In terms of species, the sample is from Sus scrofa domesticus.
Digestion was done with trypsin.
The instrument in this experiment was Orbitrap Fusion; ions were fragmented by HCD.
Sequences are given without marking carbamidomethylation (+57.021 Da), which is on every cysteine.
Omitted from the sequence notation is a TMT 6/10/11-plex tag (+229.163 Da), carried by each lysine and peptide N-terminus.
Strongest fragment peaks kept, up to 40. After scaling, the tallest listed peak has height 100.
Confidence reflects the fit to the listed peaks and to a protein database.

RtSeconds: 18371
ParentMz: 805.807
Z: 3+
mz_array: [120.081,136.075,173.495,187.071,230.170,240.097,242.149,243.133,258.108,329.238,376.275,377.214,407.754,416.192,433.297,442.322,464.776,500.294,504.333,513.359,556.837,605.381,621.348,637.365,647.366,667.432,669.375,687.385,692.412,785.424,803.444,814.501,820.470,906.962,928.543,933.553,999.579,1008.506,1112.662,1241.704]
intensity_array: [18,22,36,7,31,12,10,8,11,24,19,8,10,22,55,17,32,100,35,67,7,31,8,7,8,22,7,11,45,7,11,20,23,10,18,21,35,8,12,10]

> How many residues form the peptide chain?
19 residues.

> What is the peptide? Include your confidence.
VIAPGFNALEQILQSTAGK
Assignment confidence: very strong, 99%
Could also be: none in contention

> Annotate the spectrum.
513.36 = b3 | 433.30 = y2 | 692.41 = y5 | 504.33 = y3 | 999.58 = b8 | 230.17 = intact tag | 605.38 = y4 | 329.24 = b1 | 820.47 = y6 | 667.43 = b5 | 416.19 = internal PGFN | 933.55 = y7 | 814.50 = b6 | 376.28 = y1 | 928.54 = b7 | 120.08 = immonium F | 442.32 = b2 | 240.10 = internal EQ-H2O | 1112.66 = b9 | 803.44 = y6-NH3 | 258.11 = internal EQ | 242.15 = internal QI | 1241.70 = b10 | 243.13 = internal LE
Looks chimeric with: VPSSSYGAGELLDFSLADAVNQEFLTTR/4 at m/z 804.91, with 377.21 = y3 | 637.37 = y5 | 687.39 = b5 | 1008.51 = y8